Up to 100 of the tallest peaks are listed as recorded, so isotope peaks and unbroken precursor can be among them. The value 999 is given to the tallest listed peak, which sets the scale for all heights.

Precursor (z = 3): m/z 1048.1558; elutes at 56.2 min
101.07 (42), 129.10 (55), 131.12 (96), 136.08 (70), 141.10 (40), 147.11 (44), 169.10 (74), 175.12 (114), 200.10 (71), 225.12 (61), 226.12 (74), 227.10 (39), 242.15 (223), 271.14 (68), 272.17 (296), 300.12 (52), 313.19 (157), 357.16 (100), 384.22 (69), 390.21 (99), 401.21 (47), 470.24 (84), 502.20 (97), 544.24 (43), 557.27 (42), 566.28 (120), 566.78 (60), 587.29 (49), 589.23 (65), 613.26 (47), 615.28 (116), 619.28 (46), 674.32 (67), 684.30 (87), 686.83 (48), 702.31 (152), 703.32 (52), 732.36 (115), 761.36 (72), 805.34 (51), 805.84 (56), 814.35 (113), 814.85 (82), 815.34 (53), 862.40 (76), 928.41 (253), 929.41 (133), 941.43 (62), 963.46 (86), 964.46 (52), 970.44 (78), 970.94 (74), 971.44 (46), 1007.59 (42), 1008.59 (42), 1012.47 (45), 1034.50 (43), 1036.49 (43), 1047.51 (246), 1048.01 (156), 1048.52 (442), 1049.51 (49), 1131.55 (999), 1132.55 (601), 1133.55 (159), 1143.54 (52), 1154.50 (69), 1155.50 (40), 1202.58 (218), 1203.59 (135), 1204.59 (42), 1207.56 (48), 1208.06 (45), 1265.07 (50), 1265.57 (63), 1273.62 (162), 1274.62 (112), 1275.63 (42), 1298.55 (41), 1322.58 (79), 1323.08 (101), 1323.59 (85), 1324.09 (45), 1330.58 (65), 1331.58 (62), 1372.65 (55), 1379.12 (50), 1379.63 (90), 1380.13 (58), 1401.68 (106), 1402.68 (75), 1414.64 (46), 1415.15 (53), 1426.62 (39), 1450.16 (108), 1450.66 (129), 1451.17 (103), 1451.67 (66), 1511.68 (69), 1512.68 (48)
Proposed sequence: IPSDMASPEPEGSQNSLQAAPATTSSWEPR selected as M+1, probability 90%
Modifications: none
Chemical formula: C132H205N37O50S
Monoisotopic mass: 3140.4357 Da
Backbone bonds with an ion: 19 of 29
Protein: Membrane-associated phosphatidylinositol transfer protein 1 (PITPNM1, O00562)
Location: 632-661
Taxon: Homo sapiens
Neutral mass: 3141.446 Da (M+1 peak)
Order not shown by the fragments: I1-M5, P8-E9, P10-E11, G12-Q14, N15-L17
Fragment assignments: {"101.07": "immonium Q", "141.10": "int AP-CO", "169.10": "int AP", "175.12": "y1", "200.10": "int QA", "227.10": "int PE", "242.15": "int LQ", "271.14": "int QAA", "272.17": "y2", "300.12": "int PSD", "313.19": "int LQA", "384.22": "int LQAA", "401.21": "y3", "502.20": "int PSDMA", "544.24": "b5", "557.27": "y10-H2O 2+", "566.28": "y10 2+", "566.78": "y10 2+ iso1", "587.29": "y4", "589.23": "int PSDMAS", "613.26": "int PEGSQN", "615.28": "b6", "674.32": "y5", "684.30": "b7-H2O", "702.31": "b7", "703.32": "b7 iso1", "761.36": "y6", "862.40": "y7", "928.41": "b9", "929.41": "b9 iso1", "963.46": "y8", "964.46": "y8 iso1", "1034.50": "y9", "1131.55": "y10", "1132.55": "y10 iso1", "1133.55": "y10 iso2", "1154.50": "b11", "1155.50": "b11 iso1", "1202.58": "y11", "1203.59": "y11 iso1", "1204.59": "y11 iso2", "1273.62": "y12", "1274.62": "y12 iso1", "1275.63": "y12 iso2", "1401.68": "y13", "1402.68": "y13 iso1", "1426.62": "b14"}

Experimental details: Organism: Homo sapiens. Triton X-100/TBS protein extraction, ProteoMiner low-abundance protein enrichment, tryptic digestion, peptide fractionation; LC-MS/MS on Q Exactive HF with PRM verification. Experimental condition: material: kidney tissue; method: LC-MS/MS, Q Exactive HF. The sample was digested using trypsin. Spectra were acquired by HCD fragmentation.